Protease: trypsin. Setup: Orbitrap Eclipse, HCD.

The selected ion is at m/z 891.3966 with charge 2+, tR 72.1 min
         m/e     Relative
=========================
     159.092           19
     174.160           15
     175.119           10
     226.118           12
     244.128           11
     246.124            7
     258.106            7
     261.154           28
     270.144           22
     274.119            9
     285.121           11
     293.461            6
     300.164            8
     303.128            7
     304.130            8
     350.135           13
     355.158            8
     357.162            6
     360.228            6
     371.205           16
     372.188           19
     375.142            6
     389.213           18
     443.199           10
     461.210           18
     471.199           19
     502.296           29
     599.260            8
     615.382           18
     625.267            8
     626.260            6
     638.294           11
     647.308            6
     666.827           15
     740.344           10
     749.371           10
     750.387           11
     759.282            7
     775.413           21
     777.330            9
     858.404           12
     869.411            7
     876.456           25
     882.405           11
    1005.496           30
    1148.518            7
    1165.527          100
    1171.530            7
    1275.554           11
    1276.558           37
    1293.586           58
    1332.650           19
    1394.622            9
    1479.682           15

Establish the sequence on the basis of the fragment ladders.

Precursor record: m/z 891.3966 | charge 2+ | neutral mass 1780.779 Da.

y ions read from the C-terminal end; the starting point is water plus a proton (19.018):
y2 261.154: +242.136 = a gap, perhaps E + L/I, or K + N
y3 389.213: +128.059 = Q
y4 502.296: +113.083 = L/I
y5 615.382: +113.086 = L/I
y6 775.413: +160.031 = C(+57.02)
y7 876.456: +101.043 = T
y8 1005.496: +129.040 = E
y9 1165.527: +160.031 = C(+57.02)
y10 1293.586: +128.059 = Q
y11 1479.682: +186.096 = W
MH+ - last y ion: 302.10 = a stretch of undetermined residues

Sequence with mass gaps: {302.10}WQC(cam)ETC(cam)LLQ{242.136}. Each L may be isoleucine.

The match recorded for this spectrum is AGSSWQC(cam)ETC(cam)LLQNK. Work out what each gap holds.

- AGSS: calculated 302.123, observed 302.10
- NK: calculated 242.138, observed 242.136
Whole peptide: calculated 1780.787 Da, measured 1780.779.

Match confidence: almost certain
Interpreted peaks: imm W = 159.09, y(2)-17 = 244.13, int SW-28 = 246.12, y(2) = 261.15, int SW = 274.12, b(4)-18 = 285.12, b(4) = 303.13, y(3)-18 = 371.21, y(3)-17 = 372.19, y(3) = 389.21, b(5)-18 = 471.20, y(4) = 502.30, b(6)-18 = 599.26, y(5) = 615.38, y(10)-18^2+ = 638.29, y(10)^2+ = 647.31, y(11)^2+ = 740.34, b(7)-18 = 759.28, y(6) = 775.41, y(7) = 876.46, p-18^2+ = 882.41, y(8) = 1005.50, y(9)-17 = 1148.52, y(9) = 1165.53, y(10)-17 = 1276.56, y(10) = 1293.59, y(11) = 1479.68